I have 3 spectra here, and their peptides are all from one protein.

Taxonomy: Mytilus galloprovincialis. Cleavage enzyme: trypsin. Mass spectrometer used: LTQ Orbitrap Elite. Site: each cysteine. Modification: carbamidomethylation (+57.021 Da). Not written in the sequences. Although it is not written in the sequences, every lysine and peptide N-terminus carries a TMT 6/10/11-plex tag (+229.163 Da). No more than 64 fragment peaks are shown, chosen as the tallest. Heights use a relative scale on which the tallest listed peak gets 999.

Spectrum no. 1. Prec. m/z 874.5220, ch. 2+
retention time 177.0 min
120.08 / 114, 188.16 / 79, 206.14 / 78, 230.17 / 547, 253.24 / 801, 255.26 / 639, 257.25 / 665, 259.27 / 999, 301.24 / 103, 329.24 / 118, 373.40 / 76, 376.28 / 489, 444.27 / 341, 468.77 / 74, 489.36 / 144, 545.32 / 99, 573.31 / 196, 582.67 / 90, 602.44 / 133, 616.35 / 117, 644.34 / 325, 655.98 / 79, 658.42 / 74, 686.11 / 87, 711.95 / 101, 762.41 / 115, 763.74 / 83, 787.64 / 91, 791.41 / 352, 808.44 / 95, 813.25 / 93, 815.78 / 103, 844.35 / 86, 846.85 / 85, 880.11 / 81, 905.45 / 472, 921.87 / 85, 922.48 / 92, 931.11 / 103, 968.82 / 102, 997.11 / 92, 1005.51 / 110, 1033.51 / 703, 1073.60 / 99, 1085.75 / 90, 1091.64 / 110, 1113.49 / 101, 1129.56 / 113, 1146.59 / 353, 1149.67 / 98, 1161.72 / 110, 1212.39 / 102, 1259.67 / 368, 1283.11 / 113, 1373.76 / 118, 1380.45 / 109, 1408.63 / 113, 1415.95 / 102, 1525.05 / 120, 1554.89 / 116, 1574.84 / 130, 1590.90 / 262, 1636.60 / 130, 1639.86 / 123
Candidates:
  VDEAFNQLLIK (confident, 99%)
Peak annotations: imm. F (120.08), whole tag (230.17), a1 (301.24), b1 (329.24), y1 (376.28), b2 (444.27), y2 (489.36), a3 (545.32), b3 (573.31), y3 (602.44), a4 (616.35), b4 (644.34), b5 (791.41), b6 (905.45), a7 (1005.51), b7 (1033.51), b8-NH3 (1129.56), b8 (1146.59), b9 (1259.67)

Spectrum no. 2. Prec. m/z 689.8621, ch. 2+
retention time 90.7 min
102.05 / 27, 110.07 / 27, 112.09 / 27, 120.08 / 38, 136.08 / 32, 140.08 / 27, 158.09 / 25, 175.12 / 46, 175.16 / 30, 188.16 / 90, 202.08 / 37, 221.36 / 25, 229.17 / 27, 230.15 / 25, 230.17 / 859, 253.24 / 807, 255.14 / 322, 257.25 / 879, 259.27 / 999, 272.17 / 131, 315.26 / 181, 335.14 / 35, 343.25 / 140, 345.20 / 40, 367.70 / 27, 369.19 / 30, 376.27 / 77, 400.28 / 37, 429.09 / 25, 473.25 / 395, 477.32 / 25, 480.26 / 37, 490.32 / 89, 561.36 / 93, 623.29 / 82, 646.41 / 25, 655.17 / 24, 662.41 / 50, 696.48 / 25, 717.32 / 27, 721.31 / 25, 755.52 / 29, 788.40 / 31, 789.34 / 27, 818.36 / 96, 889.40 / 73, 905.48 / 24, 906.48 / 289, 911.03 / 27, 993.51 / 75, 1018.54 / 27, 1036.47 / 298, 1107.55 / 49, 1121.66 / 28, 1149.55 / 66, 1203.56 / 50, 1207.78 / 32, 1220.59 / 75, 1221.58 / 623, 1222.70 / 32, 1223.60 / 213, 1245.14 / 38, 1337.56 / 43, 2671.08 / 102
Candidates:
  IFATEDSNPR (confident, 99%)
Peak annotations: imm. E (102.05), imm. R-NH3 (112.09), imm. F (120.08), y1-NH3 (158.09), y1 (175.12), whole tag (230.17), y2-NH3 (255.14), y2 (272.17), a1 (315.26), b1 (343.25), y3-NH3 (369.19), y4 (473.25), b2 (490.32), b3 (561.36), b4 (662.41), y6 (717.32), y7 (818.36), y8 (889.40), b6 (906.48), b7 (993.51), y9 (1036.47), b8 (1107.55)

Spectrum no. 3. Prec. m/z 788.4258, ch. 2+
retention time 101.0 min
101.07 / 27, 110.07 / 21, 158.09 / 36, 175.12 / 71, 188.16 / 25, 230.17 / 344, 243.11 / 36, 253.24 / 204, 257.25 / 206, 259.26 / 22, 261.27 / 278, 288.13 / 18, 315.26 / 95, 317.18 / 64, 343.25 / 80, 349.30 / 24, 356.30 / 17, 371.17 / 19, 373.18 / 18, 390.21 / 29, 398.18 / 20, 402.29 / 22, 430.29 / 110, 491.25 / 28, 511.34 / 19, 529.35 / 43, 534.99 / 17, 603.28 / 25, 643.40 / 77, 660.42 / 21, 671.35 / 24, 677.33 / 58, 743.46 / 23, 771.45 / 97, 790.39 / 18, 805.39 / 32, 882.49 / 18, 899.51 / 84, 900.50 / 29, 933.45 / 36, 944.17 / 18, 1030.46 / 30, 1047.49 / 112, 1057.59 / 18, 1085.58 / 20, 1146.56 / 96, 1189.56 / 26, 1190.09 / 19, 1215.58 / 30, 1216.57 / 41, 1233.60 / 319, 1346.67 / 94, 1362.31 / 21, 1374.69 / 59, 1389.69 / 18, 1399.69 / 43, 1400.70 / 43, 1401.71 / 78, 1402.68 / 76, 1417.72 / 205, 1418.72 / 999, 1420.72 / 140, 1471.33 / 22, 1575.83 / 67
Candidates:
  ISVNQQWTAGSR (confident, 99%)
Peak annotations: imm. Q (101.07), y1-NH3 (158.09), y1 (175.12), whole tag (230.17), a1 (315.26), b1 (343.25), int NQQ (371.17), y4-NH3 (373.18), y4 (390.21), a2 (402.29), b2 (430.29), y5 (491.25), b3-H2O (511.34), b3 (529.35), b4 (643.40), y6 (677.33), a5 (743.46), b5 (771.45), y7 (805.39), b6-NH3 (882.49), b6 (899.51), y8 (933.45), y9-NH3 (1030.46), y9 (1047.49), b7 (1085.58), y10 (1146.56), y11-H2O (1215.58), y11-NH3 (1216.57), y11 (1233.60), b11 (1401.71), precursor (1575.83)

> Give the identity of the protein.
Uncharacterized protein (MGAL_10B071818, A0A8B6D982).

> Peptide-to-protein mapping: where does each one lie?
ISVNQQWTAGSR (37-48), VDEAFNQLLIK (264-274), IFATEDSNPR (514-523).

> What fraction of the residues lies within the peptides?
33 of 580 residues (6%).